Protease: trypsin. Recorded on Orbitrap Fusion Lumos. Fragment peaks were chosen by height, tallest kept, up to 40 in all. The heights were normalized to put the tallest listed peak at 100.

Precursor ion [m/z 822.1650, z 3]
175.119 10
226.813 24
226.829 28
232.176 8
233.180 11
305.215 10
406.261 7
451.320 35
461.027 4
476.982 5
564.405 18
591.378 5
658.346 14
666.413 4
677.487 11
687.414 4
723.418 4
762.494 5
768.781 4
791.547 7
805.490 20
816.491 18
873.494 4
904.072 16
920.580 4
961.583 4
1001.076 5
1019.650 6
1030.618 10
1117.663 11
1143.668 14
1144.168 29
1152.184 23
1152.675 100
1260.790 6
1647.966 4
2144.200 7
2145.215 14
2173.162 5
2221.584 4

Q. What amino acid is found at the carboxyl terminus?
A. Arginine, R.

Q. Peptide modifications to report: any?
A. Yes, the peptide is modified: a TMTpro tag on the N-terminus, a TMTpro tag on K5 and a TMTpro tag on K12.

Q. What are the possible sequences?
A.
  (+304.21)-THDNK(+304.21)LQVEAIK(+304.21)R	99%

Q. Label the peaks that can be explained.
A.
175.119,y1
305.215,cleaved tag
406.261,b1
658.346,b3
723.418,b7^2
791.547,y4
816.491,p-17^3
904.072,y10^2
920.580,y5
961.583,y11^2
1019.650,y6
1260.790,y8

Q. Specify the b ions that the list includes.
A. b1, b3 and b7.

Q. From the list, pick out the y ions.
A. y1, y4, y5, y6, y8, y10 and y11.

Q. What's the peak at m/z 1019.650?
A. m/z 1019.650: y6, the last 6 residues (VEAIKR), charge 1+.

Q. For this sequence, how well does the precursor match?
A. theoretical_mz=822.1654; error=-0.5 ppm.